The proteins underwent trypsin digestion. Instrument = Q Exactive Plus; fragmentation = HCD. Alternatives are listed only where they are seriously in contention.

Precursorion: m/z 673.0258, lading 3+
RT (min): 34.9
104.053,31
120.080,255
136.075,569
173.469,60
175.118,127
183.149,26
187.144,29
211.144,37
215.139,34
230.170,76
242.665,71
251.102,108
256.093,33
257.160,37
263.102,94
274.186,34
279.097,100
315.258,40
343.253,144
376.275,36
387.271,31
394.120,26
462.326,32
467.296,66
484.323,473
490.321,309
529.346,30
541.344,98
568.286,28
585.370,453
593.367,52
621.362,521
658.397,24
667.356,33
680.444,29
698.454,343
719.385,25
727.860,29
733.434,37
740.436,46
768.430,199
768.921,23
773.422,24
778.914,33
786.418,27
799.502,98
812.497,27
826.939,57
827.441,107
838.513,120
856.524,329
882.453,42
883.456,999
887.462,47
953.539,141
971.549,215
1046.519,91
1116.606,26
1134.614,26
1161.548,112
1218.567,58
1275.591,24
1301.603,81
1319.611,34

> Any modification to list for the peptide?
Yes. Modification(s): a TMT 6/10/11-plex tag on the N-terminus.

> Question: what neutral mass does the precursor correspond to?
A neutral mass of 2016.056 Da follows from (m/z − 1.00728) × 3.

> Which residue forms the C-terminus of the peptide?
Residue: arginine (R).

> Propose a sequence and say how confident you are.
[TMT6plex]-LFMFDYDGTLTPIVR - firm

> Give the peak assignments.
883.46 b5; 136.08 immonium Y; 621.36 b3; 484.32 y4; 585.37 y5; 698.45 y6; 856.52 y8; 490.32 b2; 120.08 immonium F; 971.55 y9; 768.43 b4; 343.25 b1; 953.54 y9-H2O; 175.12 y1; 838.51 y8-H2O; 1161.55 b7; 251.10 int. DY-CO; 279.10 int. DY; 799.50 y7; 263.10 int. FD; 1046.52 b6; 1301.60 b9-H2O; 230.17 tag ion; 242.67 y4++; 467.30 y4-NH3; 1218.57 b8; 593.37 a3; 740.44 a4; 315.26 a1; 257.16 y2-NH3; 211.14 int. PI; 274.19 y2; 1319.61 b9; 215.14 int. TL; 667.36 precursor-NH3+++; 462.33 a2; 387.27 y3; 104.05 immonium M; 680.44 y6-H2O; 187.14 int. TL-CO; 1116.61 y10-H2O; 183.15 int. PI-CO; 1134.61 y10

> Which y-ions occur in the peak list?
y1, y2, y3, y4, y5, y6, y7, y8, y9 and y10.

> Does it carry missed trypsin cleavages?
No site was missed.

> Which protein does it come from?
Trehalose-6-phosphate synthase-like protein (CTHT_0049680, G0SBC0, Chaetomium thermophilum), residues 691 to 705.